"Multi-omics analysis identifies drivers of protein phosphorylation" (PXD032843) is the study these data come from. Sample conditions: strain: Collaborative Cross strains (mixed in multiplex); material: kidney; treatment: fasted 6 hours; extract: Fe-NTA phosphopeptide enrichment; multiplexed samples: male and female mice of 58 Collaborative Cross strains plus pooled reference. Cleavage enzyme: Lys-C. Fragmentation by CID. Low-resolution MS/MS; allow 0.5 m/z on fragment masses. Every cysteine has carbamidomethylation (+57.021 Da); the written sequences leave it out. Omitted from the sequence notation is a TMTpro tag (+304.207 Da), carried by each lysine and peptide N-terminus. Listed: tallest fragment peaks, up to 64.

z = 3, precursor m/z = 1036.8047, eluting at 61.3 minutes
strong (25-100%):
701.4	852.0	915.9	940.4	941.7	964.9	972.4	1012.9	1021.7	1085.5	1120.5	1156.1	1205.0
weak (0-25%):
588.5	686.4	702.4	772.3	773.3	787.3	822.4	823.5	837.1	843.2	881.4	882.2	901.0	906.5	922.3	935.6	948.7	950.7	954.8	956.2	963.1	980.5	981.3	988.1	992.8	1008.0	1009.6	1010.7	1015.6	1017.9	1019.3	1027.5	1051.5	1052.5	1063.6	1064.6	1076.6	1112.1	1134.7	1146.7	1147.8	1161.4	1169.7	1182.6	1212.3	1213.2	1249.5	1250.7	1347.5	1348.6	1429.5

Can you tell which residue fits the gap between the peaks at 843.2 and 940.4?
They sit 97.2 apart, and that matches proline (P) (residue mass 97.1).

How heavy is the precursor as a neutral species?
3107.392 Da, where the mass equals 3 times (m/z − 1.00728).

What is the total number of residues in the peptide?
Length: 25 residues.

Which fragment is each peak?
701.4 (y6+) | 772.3 (y7+ +A) | 843.2 (y8+ +A) | 940.4 (y9+ +P) | 881.4 (y16++) | 1212.3 (y22++) | 686.4 (b3+ +S(+79.97)VD) | 1347.5 (b9+) | 1205.0 (b19++) | 922.3 (y9-H2O+) | 1051.5 (y10-NH3+) | 822.4 (b5-H3PO4+) | 1063.6 (b7-H3PO4+) | 1134.7 (b8-H3PO4+) | 915.9 (b14-H3PO4++) | 972.4 (b15-H3PO4++) | 1120.5 (b18-H3PO4++) | 702.4 (y6+ 13C) | 823.5 (b5-H3PO4+ 13C) | 1052.5 (y10-NH3+ 13C) | 1348.6 (b9+ 13C)

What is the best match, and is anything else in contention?
- S(+79.97)VDSFLQADGHEEQLQPAAPESTHM (prob. 85%)
- SVDS(+79.97)FLQADGHEEQLQPAAPESTHM (prob. 15%)